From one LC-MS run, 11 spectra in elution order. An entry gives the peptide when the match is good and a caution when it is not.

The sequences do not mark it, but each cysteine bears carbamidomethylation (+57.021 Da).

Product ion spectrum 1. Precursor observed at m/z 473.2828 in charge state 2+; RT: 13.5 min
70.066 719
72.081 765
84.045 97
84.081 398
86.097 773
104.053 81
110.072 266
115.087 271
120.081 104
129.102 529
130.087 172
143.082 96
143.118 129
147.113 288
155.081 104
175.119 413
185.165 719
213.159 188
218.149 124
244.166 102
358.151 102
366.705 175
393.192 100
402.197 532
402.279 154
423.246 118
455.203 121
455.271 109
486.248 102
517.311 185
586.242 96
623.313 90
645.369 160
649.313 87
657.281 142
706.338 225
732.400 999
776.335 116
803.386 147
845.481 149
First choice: VLSQDVKR via the M+1 peak 99%
Cleavages seen: 6 of 7
Precursor neutral mass: 944.551 Da (M+1 peak)
Annotation:
- 732.400: y(6)
- 86.097: imm. L/I
- 72.081: imm. V
- 185.165: a(2)
- 175.119: y(1)
- 84.081: imm. K-NH3
- 213.159: b(2)
- 517.311: y(4)
- 366.705: y(6)++
- 645.369: y(5)
- 402.279: y(3)
- 845.481: y(7)
- 423.246: y(7)++
- 84.045: imm. Q-NH3

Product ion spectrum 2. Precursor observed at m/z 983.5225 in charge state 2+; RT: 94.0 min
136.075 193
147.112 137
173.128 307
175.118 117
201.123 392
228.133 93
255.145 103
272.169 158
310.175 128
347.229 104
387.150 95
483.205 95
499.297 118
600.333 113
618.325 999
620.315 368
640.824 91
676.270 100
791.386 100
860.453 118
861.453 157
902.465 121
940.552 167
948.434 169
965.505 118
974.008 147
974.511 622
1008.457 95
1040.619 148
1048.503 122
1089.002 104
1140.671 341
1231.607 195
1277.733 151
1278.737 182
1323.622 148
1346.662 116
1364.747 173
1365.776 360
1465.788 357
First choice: QEELTSHTVNLLTNIPR via the M+1 peak 99%
Cleavages seen: 10 of 16
Precursor neutral mass: 1965.030 Da (M+1 peak)
Annotation:
- 974.511: parent-NH3++
- 1465.788: y(13)
- 1140.671: y(10)
- 1278.737: y(11) isotope
- 1364.747: y(12)
- 940.552: y(8)
- 272.169: y(2)
- 1277.733: y(11)
- 974.008: parent-H2O++
- 499.297: y(4)
- 175.118: y(1)
- 600.333: y(5)
- 255.145: y(2)-NH3
- 1008.457: b(9)-NH3
- 483.205: b(4)-NH3
- 387.150: b(3)

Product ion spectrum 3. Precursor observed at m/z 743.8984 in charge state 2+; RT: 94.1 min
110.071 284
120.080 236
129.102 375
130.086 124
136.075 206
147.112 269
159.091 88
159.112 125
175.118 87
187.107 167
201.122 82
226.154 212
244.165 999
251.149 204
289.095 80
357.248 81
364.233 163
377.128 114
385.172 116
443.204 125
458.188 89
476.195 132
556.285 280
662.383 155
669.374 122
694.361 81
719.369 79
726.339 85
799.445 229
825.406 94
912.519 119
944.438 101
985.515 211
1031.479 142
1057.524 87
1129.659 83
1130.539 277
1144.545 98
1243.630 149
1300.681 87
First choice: VSSSDVLHSFALPK 99%
Mass error: -0.3 ppm
Cleavages seen: 9 of 13
Precursor neutral mass: 1485.782 Da
Annotation:
- 244.165: y(2)
- 129.102: y(1)-H2O
- 110.071: imm. H
- 1130.539: b(11)
- 147.112: y(1)
- 120.080: imm. F
- 799.445: y(7)
- 226.154: y(2)-H2O
- 251.149: int(LH)
- 187.107: b(2)
- 662.383: y(6)
- 1243.630: b(12)
- 476.195: b(5)
- 159.112: a(2)
- 443.204: int(HSFA)
- 130.086: y(1)-NH3
- 912.519: y(8)
- 377.128: int(SSSD)
- 825.406: b(8)
- 458.188: b(5)-H2O
- 1300.681: y(12)
- 357.248: y(3)
- 694.361: y(13)++

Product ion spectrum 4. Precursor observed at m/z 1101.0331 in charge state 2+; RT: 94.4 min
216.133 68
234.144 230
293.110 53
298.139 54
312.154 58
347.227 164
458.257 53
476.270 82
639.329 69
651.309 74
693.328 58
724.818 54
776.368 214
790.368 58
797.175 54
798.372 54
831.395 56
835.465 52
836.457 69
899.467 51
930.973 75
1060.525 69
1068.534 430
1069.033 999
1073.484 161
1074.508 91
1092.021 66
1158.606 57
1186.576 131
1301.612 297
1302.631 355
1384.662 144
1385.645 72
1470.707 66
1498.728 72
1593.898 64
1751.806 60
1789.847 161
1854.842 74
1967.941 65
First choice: FETGNARPAEIDM[Oxidation]LYELSK via the M+1 peak 99%
Cleavages seen: 9 of 18
Precursor neutral mass: 2200.052 Da (M+1 peak)
Annotation:
- 1069.033: parent-CH4SO++ isotope
- 1068.534: parent-CH4SO++
- 1301.612: b(12)
- 234.144: y(2)
- 776.368: b(7)
- 347.227: y(3)
- 1073.484: b(10)
- 1186.576: b(11)
- 476.270: y(4)
- 651.309: b(12)++
- 639.329: y(5)
- 216.133: y(2)-H2O
- 1092.021: parent-NH3++
- 298.139: int(PAE)
- 724.818: b(13)++
- 458.257: y(4)-H2O
- 899.467: y(7)

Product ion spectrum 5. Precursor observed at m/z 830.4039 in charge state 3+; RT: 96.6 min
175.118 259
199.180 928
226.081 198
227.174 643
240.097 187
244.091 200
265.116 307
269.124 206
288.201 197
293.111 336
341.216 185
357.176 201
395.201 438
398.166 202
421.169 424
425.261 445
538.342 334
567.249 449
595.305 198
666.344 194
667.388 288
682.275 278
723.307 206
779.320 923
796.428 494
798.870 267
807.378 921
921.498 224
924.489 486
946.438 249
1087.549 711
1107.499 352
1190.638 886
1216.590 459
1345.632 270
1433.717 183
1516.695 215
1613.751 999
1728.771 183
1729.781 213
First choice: IIYEQIDPGNEEYQEEIHLR via the M+1 peak 98%
Cleavages seen: 14 of 19
Precursor neutral mass: 2488.190 Da (M+1 peak)
Annotation:
- 1613.751: y(13)
- 199.180: a(2)
- 807.378: y(13)++
- 1087.549: y(8)
- 227.174: b(2)
- 796.428: y(6)
- 924.489: y(7)
- 1216.590: y(9)
- 425.261: y(3)
- 421.169: int(YEQ)
- 293.111: int(YE)
- 538.342: y(4)
- 265.116: int(YE-CO)
- 667.388: y(5)
- 1345.632: y(10)
- 798.870: y(13)-NH3++
- 175.118: y(1)
- 1516.695: y(12)
- 1729.781: y(14) isotope
- 269.124: int(PGN)
- 398.166: int(PGNE)
- 357.176: int(QID)
- 244.091: int(NE)
- 226.081: int(NE-H2O)
- 288.201: y(2)
- 1728.771: y(14)

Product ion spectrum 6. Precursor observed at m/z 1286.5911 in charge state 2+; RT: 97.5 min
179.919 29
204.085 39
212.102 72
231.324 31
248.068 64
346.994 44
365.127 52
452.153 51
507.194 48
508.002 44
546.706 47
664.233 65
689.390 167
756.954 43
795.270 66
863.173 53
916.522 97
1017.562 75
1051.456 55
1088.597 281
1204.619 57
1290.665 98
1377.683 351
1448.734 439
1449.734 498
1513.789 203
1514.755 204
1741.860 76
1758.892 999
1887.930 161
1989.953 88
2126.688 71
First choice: SCFGMTEPNVASSDATNIQSSIVR via the M+1 peak 90%
Cleavages seen: 11 of 23
Precursor neutral mass: 2571.168 Da (M+1 peak)
Annotation:
- 1758.892: y(17)
- 1449.734: y(14) isotope
- 1448.734: y(14)
- 1377.683: y(13)
- 1088.597: y(10)
- 689.390: y(6)
- 1887.930: y(18)
- 1290.665: y(12)
- 916.522: y(8)
- 1741.860: y(17)-NH3
- 1017.562: y(9)
- 212.102: int(PN)
- 795.270: b(7)-H2O
- 248.068: b(2)
- 365.127: int(CFG)
- 452.153: b(4)

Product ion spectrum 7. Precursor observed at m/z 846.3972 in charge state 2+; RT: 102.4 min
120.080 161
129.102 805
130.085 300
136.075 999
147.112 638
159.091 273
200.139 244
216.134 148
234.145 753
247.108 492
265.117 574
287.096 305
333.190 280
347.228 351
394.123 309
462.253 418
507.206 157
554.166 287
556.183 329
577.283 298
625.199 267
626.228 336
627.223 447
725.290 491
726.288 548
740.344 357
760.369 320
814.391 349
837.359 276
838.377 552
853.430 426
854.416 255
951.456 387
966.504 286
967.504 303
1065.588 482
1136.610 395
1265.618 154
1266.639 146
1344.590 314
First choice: DN[Deamidated]GMHAVIIYDDLSK 80%
Precursor neutral mass: 1690.780 Da
Annotation:
- 136.075: imm. Y
- 129.102: y(1)-H2O
- 234.145: y(2)
- 147.112: y(1)
- 726.288: b(7)
- 1065.588: y(9)
- 627.223: b(6)
- 853.430: y(7)
- 462.253: y(4)
- 1136.610: y(10)
- 740.344: y(6)
- 347.228: y(3)
- 556.183: b(5)
- 394.123: int(YDD)
- 967.504: y(8) isotope
- 130.085: y(1)-NH3
- 577.283: y(5)
- 966.504: y(8)
- 507.206: int(IYDD)
- 216.134: y(2)-H2O

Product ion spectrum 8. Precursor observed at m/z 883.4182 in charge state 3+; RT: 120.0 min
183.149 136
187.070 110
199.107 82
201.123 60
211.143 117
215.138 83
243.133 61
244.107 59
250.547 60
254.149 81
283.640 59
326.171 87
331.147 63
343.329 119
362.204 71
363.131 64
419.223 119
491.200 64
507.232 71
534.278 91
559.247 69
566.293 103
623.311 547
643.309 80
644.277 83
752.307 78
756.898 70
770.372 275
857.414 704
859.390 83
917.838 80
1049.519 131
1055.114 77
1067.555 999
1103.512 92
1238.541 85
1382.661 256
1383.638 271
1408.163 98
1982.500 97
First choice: VGWSASTTSM[Oxidation]QLGEEPLSFGFGGTGK via the M+1 peak 85%
Cleavages seen: 8 of 25
Precursor neutral mass: 2647.233 Da (M+1 peak)
Annotation:
- 1067.555: y(11)
- 857.414: y(9)
- 623.311: y(7)
- 770.372: y(8)
- 1382.661: y(14)
- 183.149: int(PL-CO)
- 419.223: y(5)
- 211.143: int(PL)
- 187.070: int(GE)
- 566.293: y(6)
- 534.278: y(11)++
- 859.390: b(9)-H2O
- 362.204: y(4)
- 363.131: int(SM[Oxidation]Q)
- 201.123: int(LS)
- 244.107: int(GW)

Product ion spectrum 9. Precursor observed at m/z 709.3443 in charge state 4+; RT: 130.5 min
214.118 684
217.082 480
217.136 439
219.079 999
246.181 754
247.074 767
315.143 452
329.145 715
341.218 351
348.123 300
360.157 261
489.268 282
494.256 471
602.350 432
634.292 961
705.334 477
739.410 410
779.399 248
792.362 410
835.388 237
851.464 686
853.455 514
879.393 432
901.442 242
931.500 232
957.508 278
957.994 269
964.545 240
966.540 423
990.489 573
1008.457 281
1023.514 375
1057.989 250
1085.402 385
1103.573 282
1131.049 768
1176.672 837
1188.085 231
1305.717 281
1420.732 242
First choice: NVDMLSEMIQDHDEPILNHLQDVK via the M+1 peak 80%; alternatively NVDMLSEMIQ[Deamidated]DHDEPILNHLQDVK 20%
Precursor neutral mass: 2833.348 Da (M+1 peak)
Annotation (first sequence):
- 1176.672: y(10)
- 1131.049: y(19)++
- 246.181: y(2)
- 329.145: b(3)
- 214.118: b(2)
- 853.455: y(7)
- 602.350: y(5)
- 966.540: y(8)
- 739.410: y(6)
- 341.218: int(ILN)
- 348.123: int(SEM)
- 489.268: y(4)
- 1305.717: y(11)
- 360.157: int(DML)
- 779.399: y(13)++
- 1420.732: y(12)

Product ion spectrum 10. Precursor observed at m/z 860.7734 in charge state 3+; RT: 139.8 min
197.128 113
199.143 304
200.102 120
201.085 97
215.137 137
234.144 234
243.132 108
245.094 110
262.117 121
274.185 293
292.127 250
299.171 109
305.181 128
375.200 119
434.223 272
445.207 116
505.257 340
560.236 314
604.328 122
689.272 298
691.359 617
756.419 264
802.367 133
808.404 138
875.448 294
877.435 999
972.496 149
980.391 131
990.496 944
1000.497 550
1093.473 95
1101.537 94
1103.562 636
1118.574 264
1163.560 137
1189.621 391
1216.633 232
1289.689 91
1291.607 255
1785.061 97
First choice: VVLPM[Oxidation]TVDEYQVAQLWSVAEASK via the M+1 peak 98%
Cleavages seen: 14 of 22
Precursor neutral mass: 2579.298 Da (M+1 peak)
Annotation:
- 877.435: y(8)
- 691.359: y(7)
- 1000.497: b(9)
- 1189.621: y(11)
- 505.257: y(5)
- 560.236: int(PM[Oxidation]TVD)
- 199.143: b(2)
- 689.272: int(PM[Oxidation]TVDE)
- 434.223: y(4)
- 756.419: b(7)
- 1118.574: y(10)
- 1291.607: b(11)
- 292.127: int(YQ)
- 234.144: y(2)
- 972.496: y(9)-H2O
- 1163.560: b(10)
- 305.181: y(3)
- 604.328: y(6)
- 200.102: int(AQ)
- 445.207: int(PM[Oxidation]TV)
- 245.094: int(PM[Oxidation])
- 299.171: int(QVA)
- 201.085: int(AE)
- 1101.537: y(10)-NH3

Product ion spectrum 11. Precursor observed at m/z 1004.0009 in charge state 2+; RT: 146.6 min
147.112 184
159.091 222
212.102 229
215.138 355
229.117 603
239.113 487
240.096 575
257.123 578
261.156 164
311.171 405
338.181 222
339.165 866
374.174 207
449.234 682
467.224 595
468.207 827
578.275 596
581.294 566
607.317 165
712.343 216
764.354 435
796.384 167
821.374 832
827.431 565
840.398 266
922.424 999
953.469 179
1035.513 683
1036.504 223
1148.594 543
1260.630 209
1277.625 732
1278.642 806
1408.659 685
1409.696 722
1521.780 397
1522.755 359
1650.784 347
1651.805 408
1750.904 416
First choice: QQVELMELITGWETSNK via the M+1 peak 99%
Cleavages seen: 14 of 16
Precursor neutral mass: 2005.987 Da (M+1 peak)
Annotation:
- 922.424: y(8)
- 339.165: b(3)-NH3
- 821.374: y(7)
- 468.207: b(4)-NH3
- 1277.625: y(11)
- 1408.659: y(12)
- 1035.513: y(9)
- 449.234: y(4)
- 229.117: int(VE)
- 578.275: y(5)
- 467.224: b(4)-H2O
- 257.123: b(2)
- 240.096: b(2)-NH3
- 581.294: b(5)-NH3
- 1148.594: y(10)
- 239.113: b(2)-H2O
- 764.354: y(6)
- 1521.780: y(13)
- 215.138: int(IT)
- 1650.784: y(14)
- 840.398: b(7)-H2O
- 338.181: b(3)-H2O
- 159.091: imm. W
- 712.343: b(6)-NH3
- 374.174: int(ELM)
- 147.112: y(1)
- 953.469: b(8)-H2O
- 261.156: y(2)

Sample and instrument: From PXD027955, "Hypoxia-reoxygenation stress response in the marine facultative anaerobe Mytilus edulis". The sample was obtained from Mytilus edulis. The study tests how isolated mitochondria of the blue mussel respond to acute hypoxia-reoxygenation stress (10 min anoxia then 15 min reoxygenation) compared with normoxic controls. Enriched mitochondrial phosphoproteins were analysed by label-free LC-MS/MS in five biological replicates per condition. Digestive gland mitochondria; Pro-Q Diamond phosphoprotein enrichment; short SDS-PAGE, in-gel reduction, alkylation, trypsin digestion, StageTip cleanup; nano-LC reversed phase ESI-MS/MS on Q Exactive Plus, label-free. Sample conditions: material: digestive gland mitochondria; extract: phosphoprotein enrichment; treatment: hypoxia-reoxygenation (10 min anoxia, 15 min reoxygenation). Protease used: trypsin.